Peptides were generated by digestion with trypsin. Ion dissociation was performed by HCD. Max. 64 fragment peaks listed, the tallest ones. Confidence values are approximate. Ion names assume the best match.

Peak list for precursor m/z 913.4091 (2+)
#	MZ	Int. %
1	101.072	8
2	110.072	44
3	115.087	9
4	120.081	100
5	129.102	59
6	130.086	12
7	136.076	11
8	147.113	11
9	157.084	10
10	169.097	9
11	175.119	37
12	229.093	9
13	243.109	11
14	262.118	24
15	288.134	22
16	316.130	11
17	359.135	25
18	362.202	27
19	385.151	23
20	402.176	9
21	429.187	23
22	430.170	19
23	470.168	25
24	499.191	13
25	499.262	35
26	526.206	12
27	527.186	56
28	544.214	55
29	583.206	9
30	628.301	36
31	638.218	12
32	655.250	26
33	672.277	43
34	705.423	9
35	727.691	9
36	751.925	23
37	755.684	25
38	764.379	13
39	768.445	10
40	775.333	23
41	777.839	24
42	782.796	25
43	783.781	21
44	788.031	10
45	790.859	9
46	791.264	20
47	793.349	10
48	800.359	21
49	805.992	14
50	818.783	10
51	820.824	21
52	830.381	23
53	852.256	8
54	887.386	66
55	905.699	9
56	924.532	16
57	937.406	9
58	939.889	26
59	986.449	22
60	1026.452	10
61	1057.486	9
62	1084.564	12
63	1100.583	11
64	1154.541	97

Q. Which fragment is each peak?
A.
- 101.07: Imm-Q
- 110.07: Imm-H
- 120.08: Imm-F
- 129.10: y(1)-H2O
- 130.09: y(1)-NH3
- 147.11: y(1)
- 169.10: internal-PA
- 229.09: internal-NN
- 243.11: internal-NQ
- 262.12: internal-FN
- 288.13: a(3)
- 316.13: b(3)
- 362.20: y(4)
- 402.18: a(4)
- 430.17: b(4)
- 499.26: y(5)
- 526.21: b(5)-H2O
- 527.19: b(5)-NH3
- 544.21: b(5)
- 628.30: y(6)
- 655.25: b(6)-NH3
- 672.28: b(6)
- 800.36: y(8)
- 887.39: y(9)
- 986.45: y(10)
- 1026.45: b(10)
- 1057.49: y(11)
- 1154.54: y(12)

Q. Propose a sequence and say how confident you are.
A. [-17.0265]-QGFNNQPAVSGDEHGSAK (confidence 99%)

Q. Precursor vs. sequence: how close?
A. The theoretical value, m/z 913.4086, yields a relative error of +0.5 ppm.

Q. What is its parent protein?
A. Mediator of RNA polymerase II transcription subunit 12 (MED12, Q93074), residues 43 to 60.